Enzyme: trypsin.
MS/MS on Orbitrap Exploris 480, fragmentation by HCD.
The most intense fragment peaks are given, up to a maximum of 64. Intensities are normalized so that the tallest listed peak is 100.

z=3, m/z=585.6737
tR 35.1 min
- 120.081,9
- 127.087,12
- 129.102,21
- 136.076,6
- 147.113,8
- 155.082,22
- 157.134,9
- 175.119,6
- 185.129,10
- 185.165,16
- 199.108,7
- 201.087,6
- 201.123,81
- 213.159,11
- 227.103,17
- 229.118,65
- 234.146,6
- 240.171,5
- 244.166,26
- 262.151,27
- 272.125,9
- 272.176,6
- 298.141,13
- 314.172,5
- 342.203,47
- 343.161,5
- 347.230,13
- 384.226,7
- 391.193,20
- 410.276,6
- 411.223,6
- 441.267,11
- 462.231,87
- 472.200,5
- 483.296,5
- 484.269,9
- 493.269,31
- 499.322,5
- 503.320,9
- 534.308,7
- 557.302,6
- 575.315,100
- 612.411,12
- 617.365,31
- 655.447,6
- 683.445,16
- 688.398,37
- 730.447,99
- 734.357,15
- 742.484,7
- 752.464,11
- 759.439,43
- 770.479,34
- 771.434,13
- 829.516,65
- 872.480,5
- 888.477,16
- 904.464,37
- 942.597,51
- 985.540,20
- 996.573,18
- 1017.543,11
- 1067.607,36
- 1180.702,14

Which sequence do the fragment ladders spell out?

In neutral form, the 3+ precursor at m/z 585.6737 has a mass of 1753.999 Da.

y series read C-terminus first; origin at water plus a proton (19.018):
y1 175.119: +156.101 = R
y2 262.151: +87.032 = S
y3 391.193: +129.042 = E
y4 462.231: +71.038 = A
y5 575.315: +113.084 = L/I
y6 688.398: +113.083 = L/I
y7 759.439: +71.041 = A
y8 888.477: +129.038 = E
y9 985.540: +97.063 = P
Subtracting the last y ion from MH+: 769.47 = residues left unassigned

b ladder, read from the N-terminal end, beginning with a proton (1.007):
b(n) 499.322: +498.315 = residues left unassigned
b(n) 612.411: +113.089 = L/I
b(n) 683.445: +71.034 = A
b(n) 770.479: +87.034 = S
b(n) 996.573: +226.094 = a gap that fits E + P (order open)
b(n) 1067.607: +71.034 = A
b(n) 1180.702: +113.095 = L/I

Result: (498.315 Da)LASPEALLAESR, incomplete where a mass is shown. L = Leu or Ile.

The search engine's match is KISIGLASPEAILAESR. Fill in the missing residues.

The gap of 498.315 is KISIG, calculated 498.317.
The peptide's calculated mass is 1753.994 Da.

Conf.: confident, 99%
Assignments:
- 157.13: internal LA-CO
- 175.12: y1
- 185.13: internal LA
- 199.11: internal PE-CO
- 201.09: internal EA
- 201.12: internal IS
- 227.10: internal PE
- 262.15: y2
- 298.14: internal PEA
- 314.17: internal EAI
- 391.19: y3
- 411.22: internal PEAI
- 462.23: y4
- 484.27: y9-H2O 2+
- 493.27: y9 2+
- 499.32: b5
- 534.31: b11 2+
- 557.30: y5-H2O
- 575.32: y5
- 612.41: b6
- 655.45: a7
- 683.45: b7
- 688.40: y6
- 742.48: a8
- 752.46: b8-H2O
- 759.44: y7
- 770.48: b8
- 888.48: y8
- 985.54: y9
- 996.57: b10
- 1067.61: b11
- 1180.70: b12